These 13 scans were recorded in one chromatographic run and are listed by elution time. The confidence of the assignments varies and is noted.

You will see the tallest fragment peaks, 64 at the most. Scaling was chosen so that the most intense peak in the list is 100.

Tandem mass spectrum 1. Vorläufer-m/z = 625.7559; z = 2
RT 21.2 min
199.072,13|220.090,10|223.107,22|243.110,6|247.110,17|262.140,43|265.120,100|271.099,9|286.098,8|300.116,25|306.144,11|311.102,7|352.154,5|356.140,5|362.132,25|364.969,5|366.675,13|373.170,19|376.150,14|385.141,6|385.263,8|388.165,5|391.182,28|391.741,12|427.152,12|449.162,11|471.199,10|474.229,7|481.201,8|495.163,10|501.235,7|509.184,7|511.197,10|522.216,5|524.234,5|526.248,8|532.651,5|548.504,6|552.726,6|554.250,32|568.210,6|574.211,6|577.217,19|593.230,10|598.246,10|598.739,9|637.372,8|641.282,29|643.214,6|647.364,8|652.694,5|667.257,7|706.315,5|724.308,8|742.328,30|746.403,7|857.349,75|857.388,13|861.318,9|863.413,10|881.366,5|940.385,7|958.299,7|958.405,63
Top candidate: EYTDTSYEDK 99%
Theoretical neutral mass: 1249.4986 Da
Mass error: -1.1 ppm
Bond coverage: 7 of 9
Observed mass: 1249.497 Da
Residues the ladder does not order: E1-Y2, D9-K10
Annotated peaks: 265.12 a2 | 857.35 y7 | 958.41 y8 | 262.14 y2 | 554.25 y4 | 742.33 y6 | 641.28 y5 | 391.18 y3 | 373.17 y3-H2O | 376.15 b3-H2O | 471.20 y8-NH3(2+) | 724.31 y6-H2O | 940.39 y8-H2O | 509.18 b4 | 552.73 y9-NH3(2+) | 352.15 internal-TSY

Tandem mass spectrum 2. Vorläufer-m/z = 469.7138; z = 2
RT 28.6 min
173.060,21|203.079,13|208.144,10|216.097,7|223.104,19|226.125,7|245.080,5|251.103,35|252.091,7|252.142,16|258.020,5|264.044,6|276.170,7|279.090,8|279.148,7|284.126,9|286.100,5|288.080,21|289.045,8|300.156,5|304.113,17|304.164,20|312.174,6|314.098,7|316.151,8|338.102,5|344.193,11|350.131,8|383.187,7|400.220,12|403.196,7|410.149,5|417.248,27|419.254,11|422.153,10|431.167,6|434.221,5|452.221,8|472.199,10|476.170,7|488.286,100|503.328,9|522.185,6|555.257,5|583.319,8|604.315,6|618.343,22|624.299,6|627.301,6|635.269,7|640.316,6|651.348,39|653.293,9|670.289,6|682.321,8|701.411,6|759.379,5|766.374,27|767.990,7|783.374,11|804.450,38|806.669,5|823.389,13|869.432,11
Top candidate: N(deam)GDYALER 99%
Theoretical neutral mass: 937.4141 Da
Mass error: -1.1 ppm
Bond coverage: 6 of 7
Observed mass: 937.413 Da
Residues the ladder does not order: E7-R8
Annotated peaks: 488.29 y4 | 651.35 y5 | 766.37 y6 | 417.25 y3 | 288.08 b3 | 304.16 y2 | 823.39 y7 | 400.22 y3-NH3 | 403.20 y7-H2O(2+) | 635.27 b6 | 522.19 b5

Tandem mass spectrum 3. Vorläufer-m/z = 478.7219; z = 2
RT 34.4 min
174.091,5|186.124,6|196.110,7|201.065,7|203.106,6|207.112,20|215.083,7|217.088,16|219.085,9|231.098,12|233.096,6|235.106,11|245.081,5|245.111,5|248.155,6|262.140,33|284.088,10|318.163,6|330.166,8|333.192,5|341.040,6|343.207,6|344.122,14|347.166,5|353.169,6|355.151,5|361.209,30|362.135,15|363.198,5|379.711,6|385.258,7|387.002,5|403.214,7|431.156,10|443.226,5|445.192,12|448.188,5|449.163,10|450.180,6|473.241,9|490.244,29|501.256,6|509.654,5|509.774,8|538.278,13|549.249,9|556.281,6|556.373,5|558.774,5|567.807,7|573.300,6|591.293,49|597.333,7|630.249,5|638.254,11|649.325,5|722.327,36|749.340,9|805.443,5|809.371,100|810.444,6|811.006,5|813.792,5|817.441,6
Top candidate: FSMTEVDK 99%
Theoretical neutral mass: 955.4321 Da
Mass error: -3.0 ppm
Bond coverage: 6 of 7
Observed mass: 955.429 Da
Residues the ladder does not order: D7-K8
Annotated peaks: 809.37 y7 | 591.29 y5 | 722.33 y6 | 262.14 y2 | 361.21 y3 | 490.24 y4 | 207.11 a2 | 362.14 internal-MTE | 231.10 internal-TE | 445.19 internal-TEVD | 235.11 b2 | 330.17 internal-TEV | 215.08 internal-MT-H2O | 233.10 internal-MT | 245.11 y2-NH3

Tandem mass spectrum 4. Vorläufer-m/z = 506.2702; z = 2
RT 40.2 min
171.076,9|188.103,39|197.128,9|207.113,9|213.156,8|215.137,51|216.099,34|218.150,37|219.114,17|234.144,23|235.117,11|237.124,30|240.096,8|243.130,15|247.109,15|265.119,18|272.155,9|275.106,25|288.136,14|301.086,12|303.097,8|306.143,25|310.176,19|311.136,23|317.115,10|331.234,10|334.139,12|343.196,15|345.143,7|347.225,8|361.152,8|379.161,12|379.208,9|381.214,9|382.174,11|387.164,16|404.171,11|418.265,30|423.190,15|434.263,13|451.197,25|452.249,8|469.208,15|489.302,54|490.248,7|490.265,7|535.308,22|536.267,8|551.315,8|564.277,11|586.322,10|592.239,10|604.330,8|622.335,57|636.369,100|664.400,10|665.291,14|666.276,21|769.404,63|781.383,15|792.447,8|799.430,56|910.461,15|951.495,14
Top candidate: EIFSTSISK 99%
Theoretical neutral mass: 1010.5284 Da
Mass error: -2.5 ppm
Bond coverage: 6 of 8
Observed mass: 1010.526 Da
Residues the ladder does not order: E1-I2, S8-K9
Annotated peaks: 769.40 y7 | 622.34 y6 | 215.14 a2 | 234.14 y2 | 535.31 y5 | 243.13 b2 | 434.26 y4 | 604.33 y6-H2O | 347.23 y3

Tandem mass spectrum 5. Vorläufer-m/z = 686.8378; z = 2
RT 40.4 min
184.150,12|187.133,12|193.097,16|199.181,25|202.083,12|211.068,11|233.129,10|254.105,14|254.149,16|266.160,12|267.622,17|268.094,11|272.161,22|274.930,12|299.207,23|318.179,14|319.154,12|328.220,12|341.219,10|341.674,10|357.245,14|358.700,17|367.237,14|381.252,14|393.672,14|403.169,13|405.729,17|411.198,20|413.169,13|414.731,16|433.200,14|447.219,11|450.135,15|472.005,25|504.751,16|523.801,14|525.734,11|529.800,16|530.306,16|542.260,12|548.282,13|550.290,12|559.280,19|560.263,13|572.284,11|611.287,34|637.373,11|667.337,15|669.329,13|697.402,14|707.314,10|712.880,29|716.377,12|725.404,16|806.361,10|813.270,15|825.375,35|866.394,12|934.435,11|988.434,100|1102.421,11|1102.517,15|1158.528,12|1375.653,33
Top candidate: GTLIYTNYENGK 80%
Observed mass: 1371.661 Da
Annotated peaks: 988.43 y8 | 825.38 y7 | 272.16 b3 | 254.15 b3-H2O | 530.31 b5-H2O | 367.24 b4-H2O | 318.18 y3 | 542.26 y9-H2O(2+) | 447.22 y4

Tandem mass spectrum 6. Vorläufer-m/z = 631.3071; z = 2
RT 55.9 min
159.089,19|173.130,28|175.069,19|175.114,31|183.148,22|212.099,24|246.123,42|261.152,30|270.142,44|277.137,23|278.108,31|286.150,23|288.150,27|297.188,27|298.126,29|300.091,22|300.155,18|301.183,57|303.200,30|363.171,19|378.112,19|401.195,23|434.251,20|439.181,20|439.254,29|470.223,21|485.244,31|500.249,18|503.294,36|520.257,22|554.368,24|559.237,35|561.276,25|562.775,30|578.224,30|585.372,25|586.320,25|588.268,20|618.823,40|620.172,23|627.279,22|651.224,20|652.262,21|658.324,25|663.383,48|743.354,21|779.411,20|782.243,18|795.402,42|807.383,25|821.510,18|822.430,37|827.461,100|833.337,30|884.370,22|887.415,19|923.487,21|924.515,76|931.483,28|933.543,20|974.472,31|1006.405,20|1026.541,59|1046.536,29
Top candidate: SSISWDGLDPGK 55%
Observed mass: 1260.600 Da
Annotated peaks: 301.18 y3 | 270.14 b3-H2O | 974.47 y9 | 288.15 b3 | 586.32 y6 | 561.28 b5 | 175.07 b2 | 887.42 y8 | 159.09 immonium W

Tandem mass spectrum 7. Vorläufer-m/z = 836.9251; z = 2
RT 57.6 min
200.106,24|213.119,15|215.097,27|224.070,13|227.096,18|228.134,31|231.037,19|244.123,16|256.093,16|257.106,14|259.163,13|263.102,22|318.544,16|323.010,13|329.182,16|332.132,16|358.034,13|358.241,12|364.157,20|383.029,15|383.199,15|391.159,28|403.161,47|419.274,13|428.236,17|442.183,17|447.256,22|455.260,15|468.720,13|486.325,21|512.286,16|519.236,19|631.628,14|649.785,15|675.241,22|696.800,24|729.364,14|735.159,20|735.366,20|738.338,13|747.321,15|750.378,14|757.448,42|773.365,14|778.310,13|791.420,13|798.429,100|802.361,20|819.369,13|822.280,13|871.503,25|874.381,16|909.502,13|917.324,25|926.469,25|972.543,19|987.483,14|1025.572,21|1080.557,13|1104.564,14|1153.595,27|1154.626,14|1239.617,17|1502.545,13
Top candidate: FDSAVGAVQPGPMLQR 60%
Observed mass: 1671.836 Da
Annotated peaks: 798.43 y7 | 403.16 b4-H2O | 1153.60 y11 | 263.10 b2 | 1025.57 y9 | 729.36 b8-H2O

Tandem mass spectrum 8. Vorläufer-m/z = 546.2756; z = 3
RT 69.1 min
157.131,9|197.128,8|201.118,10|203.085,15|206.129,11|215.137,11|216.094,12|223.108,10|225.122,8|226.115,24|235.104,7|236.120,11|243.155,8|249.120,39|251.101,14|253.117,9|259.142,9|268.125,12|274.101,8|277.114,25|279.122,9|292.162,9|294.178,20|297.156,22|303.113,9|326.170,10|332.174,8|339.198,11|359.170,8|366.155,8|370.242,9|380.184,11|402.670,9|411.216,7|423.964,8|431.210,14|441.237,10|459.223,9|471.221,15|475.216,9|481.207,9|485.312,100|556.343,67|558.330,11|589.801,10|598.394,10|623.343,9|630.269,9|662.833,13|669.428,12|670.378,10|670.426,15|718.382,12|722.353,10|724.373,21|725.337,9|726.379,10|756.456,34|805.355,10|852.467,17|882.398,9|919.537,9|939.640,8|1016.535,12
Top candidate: NSIGSYYKPWFFK 80%
Observed mass: 1635.805 Da
Annotated peaks: 297.16 b3-H2O | 724.37 y5 | 294.18 y2 | 852.47 y6 | 589.80 y8(2+) | 459.22 b5

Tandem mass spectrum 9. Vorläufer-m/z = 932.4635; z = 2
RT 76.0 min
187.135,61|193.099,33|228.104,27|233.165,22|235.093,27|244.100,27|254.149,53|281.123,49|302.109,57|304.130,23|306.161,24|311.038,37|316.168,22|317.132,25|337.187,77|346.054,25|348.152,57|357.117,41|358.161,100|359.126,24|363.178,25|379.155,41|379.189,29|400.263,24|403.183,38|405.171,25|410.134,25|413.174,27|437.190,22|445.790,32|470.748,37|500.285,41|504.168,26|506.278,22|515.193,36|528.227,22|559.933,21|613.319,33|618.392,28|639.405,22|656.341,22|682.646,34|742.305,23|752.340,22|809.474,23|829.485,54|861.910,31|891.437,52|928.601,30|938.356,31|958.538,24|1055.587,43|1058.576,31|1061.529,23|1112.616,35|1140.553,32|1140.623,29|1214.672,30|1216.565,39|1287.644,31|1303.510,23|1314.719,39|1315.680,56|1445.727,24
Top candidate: GGASGGYTTGPEPLISLMR 90%
Theoretical neutral mass: 1862.9196 Da
Mass error: -3.9 ppm
Bond coverage: 7 of 18
Observed mass: 1862.912 Da
Residues the ladder does not order: G1-Y7, P13-I15, S16-L17, M18-R19
Annotated peaks: 829.49 y7 | 1055.59 y9 | 1314.72 y12 | 1112.62 y10 | 306.16 y2 | 958.54 y8 | 506.28 y4

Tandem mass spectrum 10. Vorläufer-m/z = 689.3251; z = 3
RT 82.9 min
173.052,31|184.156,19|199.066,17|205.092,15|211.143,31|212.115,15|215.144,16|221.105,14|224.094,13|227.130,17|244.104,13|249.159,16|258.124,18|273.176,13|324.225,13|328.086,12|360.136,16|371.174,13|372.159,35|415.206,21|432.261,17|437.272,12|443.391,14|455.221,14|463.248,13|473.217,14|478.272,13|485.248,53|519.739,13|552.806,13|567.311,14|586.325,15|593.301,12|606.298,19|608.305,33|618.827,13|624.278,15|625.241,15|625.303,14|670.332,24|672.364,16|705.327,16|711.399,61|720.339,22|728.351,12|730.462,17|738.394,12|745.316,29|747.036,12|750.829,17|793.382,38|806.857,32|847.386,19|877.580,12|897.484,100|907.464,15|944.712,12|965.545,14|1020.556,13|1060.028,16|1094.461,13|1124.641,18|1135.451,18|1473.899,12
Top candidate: not identified
Observed mass: 2064.953 Da

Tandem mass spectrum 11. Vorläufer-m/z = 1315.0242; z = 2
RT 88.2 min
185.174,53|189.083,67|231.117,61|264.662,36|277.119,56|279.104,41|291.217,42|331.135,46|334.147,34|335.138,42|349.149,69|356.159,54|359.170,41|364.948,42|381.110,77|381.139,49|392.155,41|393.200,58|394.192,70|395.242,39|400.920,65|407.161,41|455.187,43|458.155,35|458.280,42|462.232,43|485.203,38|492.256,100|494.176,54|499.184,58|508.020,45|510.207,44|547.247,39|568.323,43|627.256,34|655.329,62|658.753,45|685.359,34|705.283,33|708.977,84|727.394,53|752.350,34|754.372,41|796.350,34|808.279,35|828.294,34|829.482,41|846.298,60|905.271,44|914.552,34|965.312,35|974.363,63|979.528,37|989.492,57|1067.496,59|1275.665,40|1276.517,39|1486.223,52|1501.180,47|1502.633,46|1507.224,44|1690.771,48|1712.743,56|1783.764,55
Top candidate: GYYDTMDAGYMDEEGYLYVMSR 80%
Observed mass: 2628.034 Da
Annotated peaks: 492.26 y4 | 974.36 b9 | 655.33 y5 | 846.30 b7 | 499.18 b4 | 1712.74 y14 | 1783.76 y15 | 356.16 a3 | 828.29 b7-H2O

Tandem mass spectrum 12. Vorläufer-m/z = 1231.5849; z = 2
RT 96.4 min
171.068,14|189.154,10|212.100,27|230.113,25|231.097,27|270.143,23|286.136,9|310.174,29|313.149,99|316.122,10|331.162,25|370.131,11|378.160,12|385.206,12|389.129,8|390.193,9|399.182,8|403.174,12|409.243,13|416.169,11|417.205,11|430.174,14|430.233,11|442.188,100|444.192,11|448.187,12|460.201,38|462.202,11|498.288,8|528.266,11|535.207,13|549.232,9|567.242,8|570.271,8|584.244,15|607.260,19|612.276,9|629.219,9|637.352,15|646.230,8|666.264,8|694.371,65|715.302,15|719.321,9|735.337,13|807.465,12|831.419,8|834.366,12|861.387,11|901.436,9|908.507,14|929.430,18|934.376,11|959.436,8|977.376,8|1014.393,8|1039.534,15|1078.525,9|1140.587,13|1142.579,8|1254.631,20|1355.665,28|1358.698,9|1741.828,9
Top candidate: (carb)-SVTEFNGDTITNTMTLGDIVYK 90%
Theoretical neutral mass: 2461.1683 Da
Mass error: -5.3 ppm
Bond coverage: 14 of 21
Observed mass: 2461.155 Da
Residues the ladder does not order: S1-V2, N6-I10, D18-I19, Y21-K22
Annotated peaks: 442.19 b4-H2O | 313.15 b3-H2O | 694.37 y6 | 460.20 b4 | 310.17 y2 | 1355.67 y12 | 231.10 internal-TE | 212.10 b2-H2O | 331.16 b3 | 230.11 b2 | 1254.63 y11 | 607.26 b5 | 1039.53 y9 | 637.35 y5 | 908.51 y8 | 1140.59 y10 | 409.24 y3 | 385.21 internal-GDIV | 807.47 y7 | 286.14 internal-LGD | 977.38 b9-NH3

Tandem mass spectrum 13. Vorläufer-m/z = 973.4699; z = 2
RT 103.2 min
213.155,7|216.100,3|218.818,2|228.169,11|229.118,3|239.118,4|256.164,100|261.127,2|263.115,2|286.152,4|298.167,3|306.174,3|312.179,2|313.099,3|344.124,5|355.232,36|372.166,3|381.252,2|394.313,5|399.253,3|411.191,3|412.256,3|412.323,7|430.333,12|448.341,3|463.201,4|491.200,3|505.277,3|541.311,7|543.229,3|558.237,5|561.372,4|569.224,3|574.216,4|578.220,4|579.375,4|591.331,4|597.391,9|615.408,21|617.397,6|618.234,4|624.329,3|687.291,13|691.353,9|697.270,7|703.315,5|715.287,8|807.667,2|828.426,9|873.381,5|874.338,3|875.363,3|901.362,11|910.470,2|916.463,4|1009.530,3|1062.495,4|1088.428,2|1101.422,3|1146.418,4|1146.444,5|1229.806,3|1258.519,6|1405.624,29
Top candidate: (carb)-VLVWPMDFSHWMNIK 40%
Observed mass: 1944.925 Da
Annotated peaks: 256.16 b2 | 355.23 b3 | 1405.62 y11 | 228.17 a2 | 828.43 y6 | 691.35 y5 | 715.29 internal-PMDFSH | 541.31 b4 | 344.12 internal-PMD | 703.32 y11(2+) | 578.22 internal-PMDFS | 286.15 internal-VW | 1062.50 y8 | 505.28 y4 | 372.17 internal-FSH | 569.22 internal-HWMN

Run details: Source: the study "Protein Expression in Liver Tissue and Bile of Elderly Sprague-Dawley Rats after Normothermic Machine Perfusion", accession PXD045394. Origin (species): Rattus norvegicus. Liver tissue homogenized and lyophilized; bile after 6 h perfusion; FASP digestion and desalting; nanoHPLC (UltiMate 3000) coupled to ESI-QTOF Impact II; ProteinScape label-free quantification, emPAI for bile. The sample: strain: Sprague-Dawley; material: liver tissue. The peptides come from proteins digested with trypsin. Recorded on impact II.